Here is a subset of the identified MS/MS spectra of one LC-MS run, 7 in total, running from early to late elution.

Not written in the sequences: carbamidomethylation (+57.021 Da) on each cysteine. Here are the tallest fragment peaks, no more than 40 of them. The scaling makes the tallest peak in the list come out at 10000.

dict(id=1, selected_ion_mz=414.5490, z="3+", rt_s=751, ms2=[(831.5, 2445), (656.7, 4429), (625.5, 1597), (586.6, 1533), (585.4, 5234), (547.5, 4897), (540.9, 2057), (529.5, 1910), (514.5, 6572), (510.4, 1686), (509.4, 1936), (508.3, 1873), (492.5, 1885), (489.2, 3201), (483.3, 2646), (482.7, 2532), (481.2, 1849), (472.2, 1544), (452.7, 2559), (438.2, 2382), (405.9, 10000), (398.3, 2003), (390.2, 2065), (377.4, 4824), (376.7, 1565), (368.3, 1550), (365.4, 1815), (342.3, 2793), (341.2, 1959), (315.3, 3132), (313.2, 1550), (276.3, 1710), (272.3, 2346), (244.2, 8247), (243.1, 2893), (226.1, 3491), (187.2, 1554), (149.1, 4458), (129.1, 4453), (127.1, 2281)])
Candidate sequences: {"MQGDGPAAAKAPK": "99%"}
Monoisotopic mass: 1240.6234 Da | Precursor mass error: +1.4 ppm
Assignments: 244.2 is y2 +PK, 315.3 is y3 +A, 514.5 is y5 +AK, 585.4 is y6 +A, 656.7 is y7 +A, 377.4 is y8^2 +P, 405.9 is y9^2 +G, 489.2 is b5, 226.1 is y2-18, 243.1 is b2-17, 472.2 is b5-17, 586.6 is y6 M+1

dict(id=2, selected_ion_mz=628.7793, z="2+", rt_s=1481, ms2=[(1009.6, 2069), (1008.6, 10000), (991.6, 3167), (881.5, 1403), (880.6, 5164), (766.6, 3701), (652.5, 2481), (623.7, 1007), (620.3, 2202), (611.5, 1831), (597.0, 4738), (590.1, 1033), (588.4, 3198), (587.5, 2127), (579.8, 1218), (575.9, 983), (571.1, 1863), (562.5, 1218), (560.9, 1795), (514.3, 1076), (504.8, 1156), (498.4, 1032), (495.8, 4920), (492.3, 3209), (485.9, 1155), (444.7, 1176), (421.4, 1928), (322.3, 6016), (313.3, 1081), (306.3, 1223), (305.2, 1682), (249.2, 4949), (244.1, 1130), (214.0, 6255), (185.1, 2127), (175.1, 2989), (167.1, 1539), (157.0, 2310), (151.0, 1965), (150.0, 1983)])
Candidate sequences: {"TM(+15.99)QNNCAVFR": "99%"}
Monoisotopic mass: 1255.5438 Da | Precursor mass error: +0.2 ppm
Assignments: 175.1 is y1 +R, 322.3 is y2 +F, 421.4 is y3 +V, 492.3 is y4 +A, 652.5 is y5 +C, 766.6 is y6 +N, 880.6 is y7 +N, 1008.6 is y8 +Q, 504.8 is y8^2, 249.2 is b2 +TM(+15.99), 305.2 is y2-17, 881.5 is y7 M+1, 1009.6 is y8 M+1

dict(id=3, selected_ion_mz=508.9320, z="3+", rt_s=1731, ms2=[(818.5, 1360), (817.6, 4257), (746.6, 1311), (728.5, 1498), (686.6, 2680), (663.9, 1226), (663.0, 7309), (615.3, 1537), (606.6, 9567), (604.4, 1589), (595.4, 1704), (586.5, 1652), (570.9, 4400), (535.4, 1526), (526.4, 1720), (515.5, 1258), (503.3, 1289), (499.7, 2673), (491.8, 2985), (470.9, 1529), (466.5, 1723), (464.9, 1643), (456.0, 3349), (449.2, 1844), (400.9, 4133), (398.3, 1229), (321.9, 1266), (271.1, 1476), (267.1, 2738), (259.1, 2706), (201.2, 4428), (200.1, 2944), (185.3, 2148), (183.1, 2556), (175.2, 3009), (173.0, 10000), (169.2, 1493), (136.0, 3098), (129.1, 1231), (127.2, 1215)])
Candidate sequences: {"TVIAAECGKGTYVR": "99%"}
Monoisotopic mass: 1523.7766 Da | Precursor mass error: -1.6 ppm
Assignments: 175.2 is y1 +R, 595.4 is y5, 470.9 is y8^2 +CGK, 535.4 is y9^2 +E, 570.9 is y10^2 +A, 606.6 is y11^2 +A, 663.0 is y12^2 +I, 201.2 is b2 +TV, 183.1 is b2-18, 173.0 is a2, 503.3 is precursor-18^3, 136.0 is immonium Y

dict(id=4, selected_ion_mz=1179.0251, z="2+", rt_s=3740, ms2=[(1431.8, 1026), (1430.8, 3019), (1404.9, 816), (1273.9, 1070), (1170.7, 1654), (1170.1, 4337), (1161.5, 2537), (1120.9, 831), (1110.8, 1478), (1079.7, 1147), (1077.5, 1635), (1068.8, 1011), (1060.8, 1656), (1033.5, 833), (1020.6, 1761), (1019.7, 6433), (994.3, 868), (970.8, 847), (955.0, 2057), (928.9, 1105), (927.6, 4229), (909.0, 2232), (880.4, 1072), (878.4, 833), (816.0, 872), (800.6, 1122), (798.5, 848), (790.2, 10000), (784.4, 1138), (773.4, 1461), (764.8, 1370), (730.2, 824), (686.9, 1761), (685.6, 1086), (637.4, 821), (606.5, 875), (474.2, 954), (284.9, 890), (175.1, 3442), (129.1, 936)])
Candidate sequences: {"GFDEGGSEPRWPDELPPSGGDR": "90%"}
Monoisotopic mass: 2356.0356 Da | Precursor mass error: +0.0 ppm
Assignments: 175.1 is y1 +R, 685.6 is y7, 798.5 is y8 +L, 927.6 is y9 +E, 790.2 is y14^2, 955.0 is y18^2, 1019.7 is y19^2 +E, 1430.8 is b13, 474.2 is y5-17, 1170.1 is precursor-18^2, 1431.8 is b13 M+1

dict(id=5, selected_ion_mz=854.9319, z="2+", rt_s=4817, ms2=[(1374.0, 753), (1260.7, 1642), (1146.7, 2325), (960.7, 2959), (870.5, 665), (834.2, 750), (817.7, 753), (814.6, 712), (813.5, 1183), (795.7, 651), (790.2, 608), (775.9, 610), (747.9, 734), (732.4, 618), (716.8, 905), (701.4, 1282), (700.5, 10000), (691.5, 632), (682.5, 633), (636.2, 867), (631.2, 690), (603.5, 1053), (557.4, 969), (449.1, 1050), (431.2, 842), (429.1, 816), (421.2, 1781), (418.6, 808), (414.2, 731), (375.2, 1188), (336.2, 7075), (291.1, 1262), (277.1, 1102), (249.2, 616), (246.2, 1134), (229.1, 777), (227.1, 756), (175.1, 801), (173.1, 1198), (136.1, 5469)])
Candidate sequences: {"TAYLNGEFLPLDEAR": "99%"}
Monoisotopic mass: 1707.8468 Da | Precursor mass error: +1.4 ppm
Assignments: 175.1 is y1 +R, 246.2 is y2 +A, 375.2 is y3 +E, 603.5 is y5 +LD, 700.5 is y6 +P, 813.5 is y7 +L, 960.7 is y8 +F, 1146.7 is y10 +GE, 1260.7 is y11 +N, 631.2 is y11^2, 1374.0 is y12 +L, 173.1 is b2 +TA, 336.2 is b3 +Y, 449.1 is b4 +L, 229.1 is y2-17, 682.5 is y6-18, 431.2 is b4-18, 732.4 is b7-17, 421.2 is a4, 136.1 is immonium Y, 701.4 is y6 M+1, 814.6 is y7 M+1

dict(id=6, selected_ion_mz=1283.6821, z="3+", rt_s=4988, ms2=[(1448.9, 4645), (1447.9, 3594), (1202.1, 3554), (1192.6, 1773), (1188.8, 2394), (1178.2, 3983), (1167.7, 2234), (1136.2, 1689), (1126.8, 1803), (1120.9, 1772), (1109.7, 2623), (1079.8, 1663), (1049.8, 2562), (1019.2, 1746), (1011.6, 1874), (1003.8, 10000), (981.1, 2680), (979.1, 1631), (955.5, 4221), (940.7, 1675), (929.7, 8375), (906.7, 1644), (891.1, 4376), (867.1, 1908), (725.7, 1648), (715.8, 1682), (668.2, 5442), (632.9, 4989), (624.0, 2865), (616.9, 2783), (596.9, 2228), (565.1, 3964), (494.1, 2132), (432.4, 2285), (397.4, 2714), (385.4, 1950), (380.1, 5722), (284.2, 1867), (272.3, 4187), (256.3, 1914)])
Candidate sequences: {"VRPQNTLPTANAALPADIPGAPADPLASTVPQM(+15.99)TAIPR": "90%"}
Monoisotopic mass: 3848.0255 Da | Precursor mass error: -0.3 ppm
Assignments: 272.3 is y2 +PR, 385.4 is y3 +I, 929.7 is y8, 891.1 is y17^2, 955.5 is y19^2 +GA, 1003.8 is y20^2 +P, 1202.1 is y24^2, 256.3 is b2 +VR, 906.7 is b8, 596.9 is b11^2 +TAN, 668.2 is b13^2 +AA, 1447.9 is b14 +L, 1011.6 is y9-17, 1167.7 is b24-18^2, 1192.6 is b11 or y24-18^2

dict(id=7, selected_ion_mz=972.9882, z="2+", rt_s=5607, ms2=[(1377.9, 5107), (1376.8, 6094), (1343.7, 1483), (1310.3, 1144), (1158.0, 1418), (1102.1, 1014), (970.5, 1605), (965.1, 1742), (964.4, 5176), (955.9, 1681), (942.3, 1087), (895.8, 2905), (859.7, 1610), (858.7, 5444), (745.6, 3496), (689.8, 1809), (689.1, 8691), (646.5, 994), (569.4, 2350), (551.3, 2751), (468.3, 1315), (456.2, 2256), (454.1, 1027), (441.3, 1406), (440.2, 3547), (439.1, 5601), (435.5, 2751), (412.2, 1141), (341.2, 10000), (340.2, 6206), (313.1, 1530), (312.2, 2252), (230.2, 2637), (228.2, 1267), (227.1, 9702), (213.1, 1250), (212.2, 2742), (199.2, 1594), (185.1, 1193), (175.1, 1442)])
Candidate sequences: {"QTPEIPEGCQWAIFLR": "90%"}
Monoisotopic mass: 1943.9564 Da | Precursor mass error: +2.8 ppm
Assignments: 175.1 is y1 +R, 435.5 is y3 +FL, 1376.8 is y11, 689.1 is y11^2, 745.6 is y12^2 +I, 858.7 is y14^2 +PE, 230.2 is b2 +QT, 456.2 is b4 +PE, 569.4 is b5 +I, 212.2 is b2-18, 551.3 is b5-18, 964.4 is precursor-18^2, 1377.9 is y11 M+1

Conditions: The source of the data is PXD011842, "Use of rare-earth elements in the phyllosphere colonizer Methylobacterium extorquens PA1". The sample was obtained from Methylorubrum extorquens PA1. The sample: strain: PA1; material: bacterial cells. The protease used was trypsin. Run on Orbitrap Fusion, fragmented with HCD. Fragments were measured at unit resolution, so match them within 0.5 m/z.